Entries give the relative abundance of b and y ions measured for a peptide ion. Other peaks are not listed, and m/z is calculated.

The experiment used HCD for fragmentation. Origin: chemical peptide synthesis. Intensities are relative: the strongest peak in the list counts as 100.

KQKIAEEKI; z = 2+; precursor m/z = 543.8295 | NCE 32
257.161 32 b2
260.197 58 y2
389.239 29 y3
478.282 96 b8(2+)
498.340 18 b4
569.377 13 b5
589.319 45 y5
698.420 44 b6
702.403 25 y6
827.462 96 b7
830.498 100 y7
958.557 45 y8

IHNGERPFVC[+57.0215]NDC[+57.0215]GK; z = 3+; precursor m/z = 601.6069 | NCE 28
147.113 3 y1
204.134 3 y2
251.150 36 b2
354.183 1 b6(2+)
364.165 10 y3
365.193 3 b3
479.192 1 y4
548.731 1 y9(2+)
605.793 1 b10(2+)
626.782 2 y10(2+)
662.814 1 b11(2+)
691.303 1 y11(2+)
719.814 17 y12(2+)
720.328 13 b12(2+)
753.265 3 y6
776.835 100 y13(2+)
828.854 1 b14(2+)
845.365 6 y14(2+)
852.334 1 y7
1096.455 1 y9

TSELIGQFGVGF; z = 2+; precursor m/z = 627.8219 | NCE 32
166.086 100 y1
223.108 54 y2
318.130 29 b3
431.214 34 b4
526.266 11 y5
544.298 12 b5
711.346 12 y7
933.468 12 b9

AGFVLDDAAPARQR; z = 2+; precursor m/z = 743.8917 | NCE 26
175.119 14 y1
276.134 20 b3
303.178 5 y2
375.203 15 b4
385.225 90 y7(2+)
442.738 100 y8(2+)
488.287 6 b5
500.252 4 y9(2+)
556.794 5 y10(2+)
603.314 5 b6
606.328 7 y11(2+)
627.369 10 y5
679.862 6 y12(2+)
698.406 4 y6
708.373 4 y13(2+)
718.341 15 b7
769.443 30 y7
789.378 4 b8
860.415 4 b9
884.470 7 y8
999.497 4 y9
1112.581 3 y10
1184.606 2 b12
1312.664 5 b13

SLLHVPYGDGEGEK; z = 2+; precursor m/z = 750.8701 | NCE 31
147.113 3 y1
201.123 7 b2
276.155 1 y2
314.207 1 b3
333.177 6 y3
434.240 1 b8(2+)
451.266 45 b4
462.219 2 y4
476.206 1 y9(2+)
491.753 1 b9(2+)
519.241 13 y5
525.741 1 y10(2+)
550.335 29 b5
584.785 1 b11(2+)
594.270 6 y11(2+)
613.296 1 b12(2+)
634.268 2 y6
647.388 1 b6
650.812 3 y12(2+)
691.289 8 y7
707.354 1 y13(2+)
810.451 1 b7
854.353 5 y8
867.472 1 b8
951.405 100 y9
982.499 1 b9
1039.521 1 b10
1050.474 19 y10
1168.563 1 b11
1187.533 5 y11
1225.585 1 b12
1300.617 1 y12
1354.627 1 b13

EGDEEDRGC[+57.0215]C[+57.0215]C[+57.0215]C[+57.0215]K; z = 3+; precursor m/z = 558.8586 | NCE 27
500.683 25 y7(2+)
558.196 74 y8(2+)
622.717 100 y9(2+)
627.205 26 y4
687.239 25 y10(2+)
744.752 17 y11(2+)
773.263 17 y12(2+)